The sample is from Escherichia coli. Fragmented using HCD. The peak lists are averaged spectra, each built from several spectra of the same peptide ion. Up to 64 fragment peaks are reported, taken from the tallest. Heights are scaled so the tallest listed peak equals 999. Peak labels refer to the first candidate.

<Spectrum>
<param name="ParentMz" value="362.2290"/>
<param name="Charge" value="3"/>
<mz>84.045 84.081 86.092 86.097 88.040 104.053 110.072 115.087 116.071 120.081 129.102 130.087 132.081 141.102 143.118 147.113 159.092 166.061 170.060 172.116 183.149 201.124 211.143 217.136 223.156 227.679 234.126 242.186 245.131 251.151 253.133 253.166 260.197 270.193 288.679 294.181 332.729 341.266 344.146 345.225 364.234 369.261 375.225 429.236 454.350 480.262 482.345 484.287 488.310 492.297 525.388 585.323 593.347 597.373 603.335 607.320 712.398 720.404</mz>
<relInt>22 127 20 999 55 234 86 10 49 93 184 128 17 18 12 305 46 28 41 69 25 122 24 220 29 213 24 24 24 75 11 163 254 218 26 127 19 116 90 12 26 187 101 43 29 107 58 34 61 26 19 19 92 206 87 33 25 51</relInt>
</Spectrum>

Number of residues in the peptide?
Number of residues: 9.

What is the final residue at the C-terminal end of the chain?
Lysine, i.e. K.

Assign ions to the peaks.
147.11 (y1) | 260.20 (y2) | 375.23 (y3) | 488.31 (y4) | 603.34 (y5) | 270.19 (b2) | 369.26 (b3) | 482.35 (b4) | 597.37 (b5) | 129.10 (y1-H2O) | 130.09 (y1-NH3) | 242.19 (y2-H2O) | 585.32 (y5-H2O) | 253.17 (b2-NH3) | 341.27 (a3) | 454.35 (a4) | 344.15 (int(DLD)) | 484.29 (int(RVLD)) | 84.08 (immonium K-NH3) | 86.10 (immonium L/I) | 88.04 (immonium D)

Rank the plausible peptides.
* LRVLDLDIK (99%)